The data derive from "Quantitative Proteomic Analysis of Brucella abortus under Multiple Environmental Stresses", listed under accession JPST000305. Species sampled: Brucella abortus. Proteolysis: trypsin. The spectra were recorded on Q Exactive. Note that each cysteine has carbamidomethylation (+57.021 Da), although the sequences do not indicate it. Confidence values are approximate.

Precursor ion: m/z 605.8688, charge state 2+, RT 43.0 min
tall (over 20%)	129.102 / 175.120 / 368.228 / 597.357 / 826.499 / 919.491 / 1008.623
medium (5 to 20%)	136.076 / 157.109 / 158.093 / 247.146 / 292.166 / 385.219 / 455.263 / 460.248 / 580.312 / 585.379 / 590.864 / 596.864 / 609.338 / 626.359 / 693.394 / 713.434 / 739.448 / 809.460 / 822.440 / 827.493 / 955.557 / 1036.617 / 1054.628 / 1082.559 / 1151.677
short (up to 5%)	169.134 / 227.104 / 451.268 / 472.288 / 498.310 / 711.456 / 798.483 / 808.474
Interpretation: RVEIQISPLR - almost certain, 99%
Modified residues: none | Elemental formula: C53H95N17O15 | Calculated mass: 1209.7194 Da | Precursor error: +3.0 ppm | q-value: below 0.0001 | Protein match: OmpA family protein (BruAb1_1209, Q57CT7) | Position in protein: 209-218
Peak labels:
mz,ion
157.109,y1-H2O
158.093,y1-NH3
175.120,y1
368.228,y3-NH3
385.219,b3
455.263,y4-NH3
472.288,y4
498.310,b4
585.379,y5
596.864,precursor-H2O²⁺
597.357,precursor-NH3²⁺
609.338,b5-NH3
626.359,b5
711.456,a6
713.434,y6
739.448,b6
808.474,b7-H2O
809.460,b7-NH3
955.557,y8
1008.623,a9
1036.617,b9
1054.628,y9
Probable second peptide in the scan: KYPELEIYR/2 at m/z 605.83, with b2 292.166, y3 451.268, y4 580.312, y5 693.394, y6 822.440, y7 919.491, y8 1082.559